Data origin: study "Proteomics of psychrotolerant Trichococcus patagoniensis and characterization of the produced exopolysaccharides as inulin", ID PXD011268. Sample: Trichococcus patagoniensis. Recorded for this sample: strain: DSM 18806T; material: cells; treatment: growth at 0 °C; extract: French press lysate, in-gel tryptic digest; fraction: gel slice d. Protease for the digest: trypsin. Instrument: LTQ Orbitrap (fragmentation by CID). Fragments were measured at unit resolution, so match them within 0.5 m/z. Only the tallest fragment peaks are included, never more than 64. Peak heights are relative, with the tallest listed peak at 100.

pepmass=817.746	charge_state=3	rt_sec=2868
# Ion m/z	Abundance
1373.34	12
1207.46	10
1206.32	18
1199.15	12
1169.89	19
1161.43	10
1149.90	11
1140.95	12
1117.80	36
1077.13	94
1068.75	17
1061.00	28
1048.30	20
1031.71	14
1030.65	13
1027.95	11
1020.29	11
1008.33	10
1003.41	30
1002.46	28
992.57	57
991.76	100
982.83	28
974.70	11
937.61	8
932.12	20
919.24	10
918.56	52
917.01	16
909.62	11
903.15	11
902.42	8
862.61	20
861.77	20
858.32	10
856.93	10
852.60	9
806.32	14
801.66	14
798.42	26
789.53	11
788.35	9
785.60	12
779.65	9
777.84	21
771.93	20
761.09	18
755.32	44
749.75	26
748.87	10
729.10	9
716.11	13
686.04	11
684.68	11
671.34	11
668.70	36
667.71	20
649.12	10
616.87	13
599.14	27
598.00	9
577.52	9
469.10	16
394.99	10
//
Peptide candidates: {"IGQGIFLQFLKADQDEAEGSER": 0.99}
Calculated mass: 2450.2078 Da | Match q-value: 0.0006 | Source protein: dUTP diphosphatase (C8U37_11174, A0A2T5IJL1) | Position in protein: 152-173 | Organism: Trichococcus patagoniensis | Precursor neutral mass: 2450.216 Da | Order not fixed by the main ion series: G2-Q3, G4-I5, L7-L10, K11-A17, E18-R22
Assignments: 577.52 y5, 918.56 y16^2, 991.76 y17^2, 1002.46 y9-18 or b18^2, 1077.13 y19^2, 1117.80 b10, 1169.89 y21^2